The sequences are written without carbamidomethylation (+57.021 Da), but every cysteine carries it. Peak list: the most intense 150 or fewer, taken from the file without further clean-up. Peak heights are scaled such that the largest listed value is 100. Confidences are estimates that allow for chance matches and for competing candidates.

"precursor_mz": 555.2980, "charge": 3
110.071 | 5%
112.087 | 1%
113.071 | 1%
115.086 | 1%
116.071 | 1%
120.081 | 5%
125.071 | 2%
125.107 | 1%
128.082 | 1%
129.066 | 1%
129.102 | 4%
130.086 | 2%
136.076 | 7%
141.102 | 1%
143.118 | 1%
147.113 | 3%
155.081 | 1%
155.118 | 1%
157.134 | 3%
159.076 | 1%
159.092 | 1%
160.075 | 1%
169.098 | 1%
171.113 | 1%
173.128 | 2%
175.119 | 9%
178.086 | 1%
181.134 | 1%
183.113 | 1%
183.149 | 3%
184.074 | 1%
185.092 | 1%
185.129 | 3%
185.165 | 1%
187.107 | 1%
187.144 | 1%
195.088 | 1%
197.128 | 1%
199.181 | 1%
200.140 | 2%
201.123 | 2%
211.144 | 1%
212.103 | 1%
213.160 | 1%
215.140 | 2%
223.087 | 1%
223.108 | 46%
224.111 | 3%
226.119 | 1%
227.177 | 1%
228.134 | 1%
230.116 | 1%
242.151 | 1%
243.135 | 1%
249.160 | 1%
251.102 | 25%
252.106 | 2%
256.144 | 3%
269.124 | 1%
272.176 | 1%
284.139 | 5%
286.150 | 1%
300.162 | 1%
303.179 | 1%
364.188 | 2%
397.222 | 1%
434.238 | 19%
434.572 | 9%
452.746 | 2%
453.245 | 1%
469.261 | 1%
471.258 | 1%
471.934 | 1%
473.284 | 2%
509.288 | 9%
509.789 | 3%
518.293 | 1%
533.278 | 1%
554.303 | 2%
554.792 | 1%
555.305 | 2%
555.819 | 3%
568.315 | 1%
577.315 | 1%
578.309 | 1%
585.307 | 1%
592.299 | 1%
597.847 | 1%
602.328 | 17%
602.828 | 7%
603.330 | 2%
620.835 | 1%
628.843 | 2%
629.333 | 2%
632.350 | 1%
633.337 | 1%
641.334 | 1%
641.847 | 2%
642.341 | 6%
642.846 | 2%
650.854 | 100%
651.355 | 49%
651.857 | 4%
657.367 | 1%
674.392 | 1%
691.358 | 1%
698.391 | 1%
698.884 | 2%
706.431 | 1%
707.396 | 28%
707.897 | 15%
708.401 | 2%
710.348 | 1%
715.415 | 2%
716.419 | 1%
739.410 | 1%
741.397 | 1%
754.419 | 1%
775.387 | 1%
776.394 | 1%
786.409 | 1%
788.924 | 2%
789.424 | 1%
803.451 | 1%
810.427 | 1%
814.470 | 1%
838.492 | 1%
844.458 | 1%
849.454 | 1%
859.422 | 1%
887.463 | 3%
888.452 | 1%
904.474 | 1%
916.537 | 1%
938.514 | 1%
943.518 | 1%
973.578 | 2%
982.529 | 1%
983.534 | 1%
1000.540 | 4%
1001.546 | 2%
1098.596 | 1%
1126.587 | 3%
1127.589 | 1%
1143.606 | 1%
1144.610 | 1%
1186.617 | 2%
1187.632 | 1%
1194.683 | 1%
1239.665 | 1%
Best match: SYLPWLTERLTER [99%]
Modifications: none | Cleavages seen: 9 of 12 | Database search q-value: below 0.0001 | Source protein: D-amino-acid oxidase (Dao, P18894) | Protein's organism: Mus musculus | Precursor neutral mass: 1662.872 Da | Order taken from the database: T7-E8, L10-E12
Annotated peaks:
112.09 immonium R-17
136.08 immonium Y
159.09 immonium W
175.12 y1
183.15 int LP-28
187.14 int LT-28
197.13 int LT-18
211.14 int LP
215.14 int LT
223.11 a2
224.11 a2 iso1
251.10 b2
252.11 b2 iso1
256.14 int PW-28
284.14 int PW
286.15 y2-18
364.19 b3
397.22 int LPW
434.24 y10^3+
434.57 y10^3+ iso1
452.75 y7^2+
453.25 y7^2+ iso1
471.93 y11^3+
509.29 y8^2+
509.79 y8^2+ iso1
518.29 y4
602.33 y9^2+
602.83 y9^2+ iso1
603.33 y9^2+ iso2
641.85 y10-18^2+
642.34 y10-17^2+
642.85 y10-17^2+ iso1
650.85 y10^2+
651.36 y10^2+ iso1
651.86 y10^2+ iso2
657.37 y5-17
674.39 y5
698.39 y11-18^2+
698.88 y11-17^2+
707.40 y11^2+
707.90 y11^2+ iso1
708.40 y11^2+ iso2
786.41 y6-17
788.92 y12^2+
789.42 y12^2+ iso1
887.46 y7-17
1000.54 y8-17
1001.55 y8-17 iso1
1186.62 y9-17

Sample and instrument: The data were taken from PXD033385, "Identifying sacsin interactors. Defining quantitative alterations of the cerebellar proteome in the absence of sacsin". Species listed for the study: Homo sapiens and Mus musculus. Sample details: strain: C57BL/6; material: cerebellum; genotype: wild type; extract: whole tissue lysate (8 M urea); method: Orbitrap Exploris 480. Proteins were proteolysed with trypsin. For these spectra the fragmentation method was HCD.